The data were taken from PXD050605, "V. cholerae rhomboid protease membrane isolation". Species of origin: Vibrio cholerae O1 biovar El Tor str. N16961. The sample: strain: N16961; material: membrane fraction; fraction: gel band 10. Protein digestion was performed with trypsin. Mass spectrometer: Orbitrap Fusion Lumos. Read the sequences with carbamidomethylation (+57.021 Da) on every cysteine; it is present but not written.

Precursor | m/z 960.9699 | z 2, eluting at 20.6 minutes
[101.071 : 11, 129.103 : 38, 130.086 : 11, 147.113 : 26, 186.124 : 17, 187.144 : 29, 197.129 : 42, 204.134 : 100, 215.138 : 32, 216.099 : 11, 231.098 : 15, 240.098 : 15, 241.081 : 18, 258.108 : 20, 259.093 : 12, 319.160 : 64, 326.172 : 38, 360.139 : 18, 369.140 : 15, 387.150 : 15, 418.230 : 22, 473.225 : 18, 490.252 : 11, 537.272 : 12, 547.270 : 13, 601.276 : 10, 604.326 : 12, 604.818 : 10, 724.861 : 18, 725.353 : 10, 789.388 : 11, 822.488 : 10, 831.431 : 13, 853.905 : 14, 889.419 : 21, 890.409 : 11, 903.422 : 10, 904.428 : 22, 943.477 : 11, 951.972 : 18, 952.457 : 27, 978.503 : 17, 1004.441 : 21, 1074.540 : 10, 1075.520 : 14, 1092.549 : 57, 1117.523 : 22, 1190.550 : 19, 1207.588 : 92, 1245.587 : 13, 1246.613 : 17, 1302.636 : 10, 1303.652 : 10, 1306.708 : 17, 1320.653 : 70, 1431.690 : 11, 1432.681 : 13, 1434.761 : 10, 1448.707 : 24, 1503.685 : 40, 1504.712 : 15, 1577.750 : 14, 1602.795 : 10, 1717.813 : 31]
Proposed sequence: LTEEQLDNFRQEVDGK, probability 99%
Elemental formula: C81H129N23O31; Monoisotopic mass: 1919.9225 Da; Precursor mass error: +1.4 ppm; Share of listed intensity explained: 83%; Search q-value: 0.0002; Protein's organism: Vibrio cholerae; Precursor neutral mass: 1919.925 Da
Fragment ions:
ion	m/z
y1 +K	147.11
y2 +G	204.13
y3 +D	319.16
y4 +V	418.23
y5 +E	547.27
y7 +RQ	831.43
y8 +F	978.50
y9 +N	1092.55
y10 +D	1207.59
y11 +L	1320.65
y12 +Q	1448.71
y12++	724.86
y13 +E	1577.75
y13++	789.39
y14++ +E	853.91
y15++ +T	904.43
b2 +LT	215.14
b4 +EE	473.23
b5 +Q	601.28
b10	1246.61
b12 +QE	1503.69
b13 +V	1602.80
b14 +D	1717.81
y1-H2O	129.10
y1-NH3	130.09
y2-H2O	186.12
y9-H2O	1074.54
y9-NH3	1075.52
y10-NH3	1190.55
y11-H2O	1302.64
y11-NH3	1303.65
y12-NH3	1431.69
b2-H2O	197.13
b3-H2O	326.17
a2	187.14
p-H2O++	951.97
p-NH3++	952.46
internal TE	231.10
internal EQ-H2O	240.10
internal EE-H2O	241.08
internal EQ	258.11
internal EE	259.09
internal TEE	360.14
internal EEQ-H2O	369.14
internal EEQ	387.15
imm. Q	101.07